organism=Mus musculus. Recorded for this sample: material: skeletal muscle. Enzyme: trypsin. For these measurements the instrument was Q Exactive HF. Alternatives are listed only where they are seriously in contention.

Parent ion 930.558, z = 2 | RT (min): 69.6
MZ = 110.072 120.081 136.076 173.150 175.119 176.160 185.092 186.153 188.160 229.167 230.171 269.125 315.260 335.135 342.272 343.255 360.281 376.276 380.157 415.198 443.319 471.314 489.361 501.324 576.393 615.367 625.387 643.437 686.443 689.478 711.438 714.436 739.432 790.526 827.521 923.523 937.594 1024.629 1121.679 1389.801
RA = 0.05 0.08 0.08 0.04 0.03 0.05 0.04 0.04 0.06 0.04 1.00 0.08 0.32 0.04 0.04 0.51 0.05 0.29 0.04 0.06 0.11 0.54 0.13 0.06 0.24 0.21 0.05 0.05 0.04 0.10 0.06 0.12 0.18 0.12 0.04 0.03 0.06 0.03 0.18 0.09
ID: (tmt)-IQPGNPSFTLSLK(tmt)
ID confidence: confident, 99%
Could also be: none
PTMs: a TMT 6/10/11-plex tag on the N-terminus and a TMT 6/10/11-plex tag on K13
Elemental formula: C80[13C]8H144N18[15N]2O23
Intensity explained: 79%
Protein match: AP-1 complex subunit beta-1 (Ap1b1, O35643)
Protein positions: 911-923
Species: Mus musculus
Measured neutral mass: 1859.101 Da
Annotation:
ion	m/z
F immonium	120.081
int(PS)	185.092
intact tag	230.171
int(PGN)	269.125
a1	315.260
b1	343.255
y1	376.276
a2	443.319
b2	471.314
y2	489.361
y3	576.393
b4	625.387
y4	689.478
a5	711.438
b5	739.432
y5	790.526
b7	923.523
y6	937.594
y7	1024.629
y8	1121.679
y11	1389.801